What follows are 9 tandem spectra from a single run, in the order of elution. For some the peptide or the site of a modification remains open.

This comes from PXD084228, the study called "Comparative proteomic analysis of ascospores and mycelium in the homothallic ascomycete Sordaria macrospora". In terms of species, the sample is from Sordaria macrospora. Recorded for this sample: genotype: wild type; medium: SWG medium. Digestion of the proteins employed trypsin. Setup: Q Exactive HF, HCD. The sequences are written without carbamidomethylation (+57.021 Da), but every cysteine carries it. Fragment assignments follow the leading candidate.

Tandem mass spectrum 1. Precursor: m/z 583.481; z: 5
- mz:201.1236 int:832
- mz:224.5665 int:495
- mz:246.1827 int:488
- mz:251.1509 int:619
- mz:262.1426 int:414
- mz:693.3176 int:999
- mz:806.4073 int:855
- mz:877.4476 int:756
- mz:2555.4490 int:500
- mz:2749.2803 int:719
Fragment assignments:
y2 +DK 262.14
y6 693.32
y7 +L 806.41
y8 +A 877.45
b2 +LH 251.15
internal IS 201.12
Best candidate: LHGHSHIVSDCVISSDGAYALSASWDK picked at isotope +1
Estimated confidence: 60%
Also possible: none of these (40%)
Neutral mass: 2912.369 Da (M+1 peak)

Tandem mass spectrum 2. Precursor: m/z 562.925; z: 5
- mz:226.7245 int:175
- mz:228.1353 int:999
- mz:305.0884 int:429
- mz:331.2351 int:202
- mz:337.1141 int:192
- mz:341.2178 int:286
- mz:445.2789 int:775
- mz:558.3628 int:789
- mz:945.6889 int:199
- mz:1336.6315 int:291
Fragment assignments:
y3 +LAK 331.24
y4 +N 445.28
y5 +L 558.36
internal VQ 228.14
internal LVQ 341.22
Best candidate: IRPATLQIEHHPYLVQQNLLNLAK picked at isotope +1
Estimated confidence: 55%
Also possible: none of these (45%)
Neutral mass: 2809.589 Da (M+1 peak)

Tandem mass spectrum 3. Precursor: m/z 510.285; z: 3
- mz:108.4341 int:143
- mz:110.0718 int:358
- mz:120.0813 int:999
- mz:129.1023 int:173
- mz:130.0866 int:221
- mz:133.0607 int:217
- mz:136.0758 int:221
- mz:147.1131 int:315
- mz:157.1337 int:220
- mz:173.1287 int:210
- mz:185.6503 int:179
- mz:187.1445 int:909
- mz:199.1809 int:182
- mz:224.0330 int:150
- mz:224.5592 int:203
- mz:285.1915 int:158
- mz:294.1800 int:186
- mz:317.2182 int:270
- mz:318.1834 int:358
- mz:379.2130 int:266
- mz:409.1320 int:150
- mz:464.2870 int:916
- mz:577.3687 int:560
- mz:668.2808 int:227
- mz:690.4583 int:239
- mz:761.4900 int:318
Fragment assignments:
y1 +K 147.11
y3 +GI 317.22
y4 +F 464.29
y5 +I 577.37
y6 +L 690.46
y7 +A 761.49
b3 +LQH 379.21
b5 +CE 668.28
y1-H2O 129.10
y1-NH3 130.09
internal IFG 318.18
Imm-H 110.07
Imm-F 120.08
Best candidate: LQHCEVALIFGIK picked at isotope +1
Estimated confidence: 99%
Theoretical neutral mass: 1526.8279 Da
Explained intensity: 63%
Neutral mass: 1527.833 Da (M+1 peak)

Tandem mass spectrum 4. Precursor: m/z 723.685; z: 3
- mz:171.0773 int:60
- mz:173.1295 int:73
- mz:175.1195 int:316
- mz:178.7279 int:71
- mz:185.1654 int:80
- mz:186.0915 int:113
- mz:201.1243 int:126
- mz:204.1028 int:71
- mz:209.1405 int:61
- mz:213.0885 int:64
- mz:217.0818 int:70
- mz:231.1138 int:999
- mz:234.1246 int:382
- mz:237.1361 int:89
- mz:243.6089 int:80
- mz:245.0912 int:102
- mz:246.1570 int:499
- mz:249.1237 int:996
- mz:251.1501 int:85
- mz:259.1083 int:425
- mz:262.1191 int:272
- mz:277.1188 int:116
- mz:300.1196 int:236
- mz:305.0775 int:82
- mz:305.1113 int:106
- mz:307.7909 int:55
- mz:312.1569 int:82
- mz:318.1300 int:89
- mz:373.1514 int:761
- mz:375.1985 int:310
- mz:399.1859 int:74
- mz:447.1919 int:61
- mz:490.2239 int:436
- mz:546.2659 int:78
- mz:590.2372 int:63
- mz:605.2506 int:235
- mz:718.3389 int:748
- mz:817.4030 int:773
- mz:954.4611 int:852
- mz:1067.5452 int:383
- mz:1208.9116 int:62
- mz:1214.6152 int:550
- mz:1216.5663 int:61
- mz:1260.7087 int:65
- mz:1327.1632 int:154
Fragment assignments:
y1 +R 175.12
y2 +A 246.16
y3 +E 375.20
y4 +D 490.22
y5 +D 605.25
y6 +L 718.34
y7 +V 817.40
y8 +H 954.46
y9 +L 1067.55
y10 +F 1214.62
b2 +EF 277.12
b2-H2O 259.11
b3-H2O 373.15
a2 249.12
internal TV-CO 173.13
internal TV 201.12
internal HV-CO 209.14
internal SE 217.08
internal FN-CO 234.12
internal HV 237.14
internal LH 251.15
internal FN 262.12
internal SET-H2O 300.12
internal SET 318.13
Best candidate: EFNFSETVFLHVLDDEAR picked at isotope +1
Estimated confidence: 99%
Theoretical neutral mass: 2167.0222 Da
Explained intensity: 77%
Neutral mass: 2168.033 Da (M+1 peak)

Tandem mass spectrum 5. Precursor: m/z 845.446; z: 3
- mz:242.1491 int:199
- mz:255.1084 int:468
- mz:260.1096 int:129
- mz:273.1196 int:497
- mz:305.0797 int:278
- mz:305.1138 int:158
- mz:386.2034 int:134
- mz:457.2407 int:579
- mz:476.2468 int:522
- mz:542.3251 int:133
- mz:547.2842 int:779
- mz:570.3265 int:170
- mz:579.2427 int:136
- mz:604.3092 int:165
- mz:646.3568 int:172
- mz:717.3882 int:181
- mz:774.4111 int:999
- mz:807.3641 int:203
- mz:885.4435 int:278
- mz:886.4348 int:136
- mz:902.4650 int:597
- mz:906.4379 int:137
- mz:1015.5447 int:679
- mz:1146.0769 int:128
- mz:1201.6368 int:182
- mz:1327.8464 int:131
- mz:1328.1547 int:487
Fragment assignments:
y5 476.25
y6 +A 547.28
y7 +V 646.36
y11 1015.54
y13 +SV 1201.64
b3 +GSQ 273.12
b4 +I 386.20
b5 +A 457.24
b6 +I 570.33
b7 +F 717.39
b8 +G 774.41
b10 +AG 902.47
b3-H2O 255.11
b10-NH3 885.44
internal QI 242.15
Best candidate: GSQIAIFGAGCVGLSVIQGAVANGASK picked at isotope +2
Estimated confidence: 90%
Theoretical neutral mass: 2531.3166 Da
Explained intensity: 74%
Neutral mass: 2533.316 Da (M+2 peak)

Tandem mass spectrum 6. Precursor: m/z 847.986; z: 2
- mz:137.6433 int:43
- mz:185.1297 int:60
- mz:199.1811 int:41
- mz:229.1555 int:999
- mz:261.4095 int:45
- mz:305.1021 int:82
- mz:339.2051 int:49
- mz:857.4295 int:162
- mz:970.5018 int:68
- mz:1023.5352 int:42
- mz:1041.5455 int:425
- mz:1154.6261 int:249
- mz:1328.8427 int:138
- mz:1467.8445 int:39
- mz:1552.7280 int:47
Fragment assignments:
y2 +PL 229.16
b7 857.43
b8 +L 970.50
b9 +A 1041.55
b10 +I 1154.63
y3-H2O 339.21
b9-H2O 1023.54
internal LA 185.13
Best candidate: KIEDEEILAILAQPL
Estimated confidence: 90%
Theoretical neutral mass: 1693.9502 Da
Explained intensity: 82%
Neutral mass: 1693.957 Da

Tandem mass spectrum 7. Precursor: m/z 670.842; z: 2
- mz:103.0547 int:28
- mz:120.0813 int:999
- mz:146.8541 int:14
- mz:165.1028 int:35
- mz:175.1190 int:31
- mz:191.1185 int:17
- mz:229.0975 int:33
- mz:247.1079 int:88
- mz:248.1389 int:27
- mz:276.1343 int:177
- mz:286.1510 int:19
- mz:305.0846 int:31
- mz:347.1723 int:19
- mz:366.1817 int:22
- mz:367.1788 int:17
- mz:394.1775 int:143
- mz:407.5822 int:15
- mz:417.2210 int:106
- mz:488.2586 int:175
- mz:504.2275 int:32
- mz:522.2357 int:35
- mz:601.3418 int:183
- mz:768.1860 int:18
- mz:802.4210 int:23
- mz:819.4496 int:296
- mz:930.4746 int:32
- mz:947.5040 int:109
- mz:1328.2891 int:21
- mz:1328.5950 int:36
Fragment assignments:
y1 +R 175.12
y3 +NQ 417.22
y4 +A 488.26
y5 +L 601.34
y7 +FA 819.45
y8 +Q 947.50
b2 +[Formyl]-FA 247.11
b3 +F 394.18
b4 +Q 522.24
y2-NH3 286.15
y7-NH3 802.42
y8-NH3 930.47
b2-H2O 229.10
b4-H2O 504.23
a3 366.18
internal FQ-CO 248.14
internal FQ 276.13
internal AFQ 347.17
Imm-F 120.08
Best candidate: [Formyl]-FAFQFALANQR
Estimated confidence: 85%
Also possible: none of these (15%)
Theoretical neutral mass: 1339.6673 Da
Explained intensity: 92%
Neutral mass: 1339.669 Da

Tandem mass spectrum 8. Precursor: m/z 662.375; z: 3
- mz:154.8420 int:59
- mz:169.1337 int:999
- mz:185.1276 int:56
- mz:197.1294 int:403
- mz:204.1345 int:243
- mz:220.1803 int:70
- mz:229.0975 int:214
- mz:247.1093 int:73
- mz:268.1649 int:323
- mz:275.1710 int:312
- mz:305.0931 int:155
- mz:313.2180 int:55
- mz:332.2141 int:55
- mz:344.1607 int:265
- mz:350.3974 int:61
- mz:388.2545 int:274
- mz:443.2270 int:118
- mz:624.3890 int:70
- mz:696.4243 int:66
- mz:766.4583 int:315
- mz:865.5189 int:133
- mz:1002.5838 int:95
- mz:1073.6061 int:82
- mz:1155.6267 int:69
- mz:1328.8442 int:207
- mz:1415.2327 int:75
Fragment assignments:
y2 +GK 204.13
y3 +A 275.17
y4 +L 388.25
y6 +HV 624.39
y8 +AA 766.46
y9 +V 865.52
y10 +H 1002.58
y11 +A 1073.61
b2 +[Formyl]-FA 247.11
b3 +P 344.16
b4 +V 443.23
b2-H2O 229.10
internal PV-CO 169.13
internal AL 185.13
internal PV 197.13
internal APV 268.16
Best candidate: [Formyl]-FAPVALGDIAHVAAHVLAGK
Estimated confidence: 85%
Also possible: none of these (15%)
Theoretical neutral mass: 1984.0894 Da
Explained intensity: 82%
Neutral mass: 1984.103 Da

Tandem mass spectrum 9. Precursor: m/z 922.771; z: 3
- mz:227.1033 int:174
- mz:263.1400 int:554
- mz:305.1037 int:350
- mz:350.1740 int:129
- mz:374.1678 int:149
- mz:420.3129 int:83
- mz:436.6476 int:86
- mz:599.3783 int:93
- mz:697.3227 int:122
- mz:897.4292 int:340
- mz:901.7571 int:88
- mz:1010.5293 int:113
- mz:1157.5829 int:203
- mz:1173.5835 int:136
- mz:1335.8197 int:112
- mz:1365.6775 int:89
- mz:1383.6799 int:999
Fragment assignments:
y5 697.32
y7 +SL 897.43
y8 +L 1010.53
y9 +F 1157.58
y11 +PE 1383.68
y11-H2O 1365.68
internal PE 227.10
internal TTF 350.17
Best candidate: DASQTTFVCVCIPEFLSLYETER picked at isotope +1
Estimated confidence: 60%
Also possible: none of these (40%)
Neutral mass: 2765.291 Da (M+1 peak)